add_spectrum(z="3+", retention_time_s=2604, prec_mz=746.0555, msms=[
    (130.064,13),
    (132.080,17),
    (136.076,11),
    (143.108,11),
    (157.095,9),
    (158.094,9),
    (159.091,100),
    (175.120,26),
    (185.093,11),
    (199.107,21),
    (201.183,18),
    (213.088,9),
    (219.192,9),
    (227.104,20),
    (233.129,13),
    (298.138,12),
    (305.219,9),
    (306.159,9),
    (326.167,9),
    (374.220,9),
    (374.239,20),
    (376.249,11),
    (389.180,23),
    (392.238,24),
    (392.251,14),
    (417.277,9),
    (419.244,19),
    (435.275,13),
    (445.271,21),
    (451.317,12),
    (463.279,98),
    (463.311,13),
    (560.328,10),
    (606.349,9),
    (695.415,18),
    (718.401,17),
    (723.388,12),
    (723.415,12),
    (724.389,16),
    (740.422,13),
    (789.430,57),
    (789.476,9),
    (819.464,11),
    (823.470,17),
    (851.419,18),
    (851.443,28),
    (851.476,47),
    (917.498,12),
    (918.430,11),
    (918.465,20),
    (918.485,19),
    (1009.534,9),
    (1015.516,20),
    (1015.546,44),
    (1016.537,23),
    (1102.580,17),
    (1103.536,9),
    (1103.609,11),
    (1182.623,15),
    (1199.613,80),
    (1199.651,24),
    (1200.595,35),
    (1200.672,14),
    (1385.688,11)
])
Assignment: (+304.21)-SAPYQWPSPEAGIELMR
Assignment confidence: 0.99
Modifications: an iTRAQ 8-plex tag on the N-terminus; Mass error: +6.5 ppm; Intensity explained: 52%; Bonds covered: 13 of 16; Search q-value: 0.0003; From protein: PH domain-containing protein (AFAP1L2, A0ABI7W395); Location: 158-174; Residues whose order the peaks leave open: P7-S8, G12-E14
Annotated peaks: 175.120 = y1; 306.159 = y2; 419.244 = y3; 718.401 = y6; 789.430 = y7; 918.465 = y8; 1015.516 = y9; 1199.613 = y11; 1385.688 = y12; 392.238 = b1; 463.279 = b2; 560.328 = b3; 723.388 = b4; 851.443 = b5; 158.094 = y1-NH3; 445.271 = b2-H2O; 157.095 = int. PS-CO; 185.093 = int. PS; 199.107 = int. PE-CO; 227.104 = int. PE; 298.138 = int. PEA; 389.180 = int. PYQ; 136.076 = immonium Y; 159.091 = immonium W

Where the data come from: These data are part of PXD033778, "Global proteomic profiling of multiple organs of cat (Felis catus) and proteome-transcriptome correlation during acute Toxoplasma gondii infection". The biological source of the sample is Felis catus. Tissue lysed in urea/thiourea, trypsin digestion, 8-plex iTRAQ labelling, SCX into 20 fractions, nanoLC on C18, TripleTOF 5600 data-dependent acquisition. Conditions of this sample: time: 7 days post-infection. The protease here was trypsin. Mass spectrometer: TripleTOF 5600.